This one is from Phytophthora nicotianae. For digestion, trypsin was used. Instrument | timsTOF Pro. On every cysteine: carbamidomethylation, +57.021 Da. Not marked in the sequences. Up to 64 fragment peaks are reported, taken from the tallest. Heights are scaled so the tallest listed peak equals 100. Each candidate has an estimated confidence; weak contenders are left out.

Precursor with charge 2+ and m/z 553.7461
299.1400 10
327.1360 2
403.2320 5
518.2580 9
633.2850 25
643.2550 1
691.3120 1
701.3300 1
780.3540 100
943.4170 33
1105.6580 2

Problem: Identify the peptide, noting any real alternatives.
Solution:
1. YYFN(deam)DLDR, 99%

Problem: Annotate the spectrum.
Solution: 299.1400 a2; 327.1360 b2; 403.2320 y3; 518.2580 y4; 633.2850 y5; 780.3540 y6; 943.4170 y7

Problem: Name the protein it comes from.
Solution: G-protein alpha subunit 1 (AM587_10017707, A0A0W8AZ82), residues 153 to 160 (shared; other genes: 3).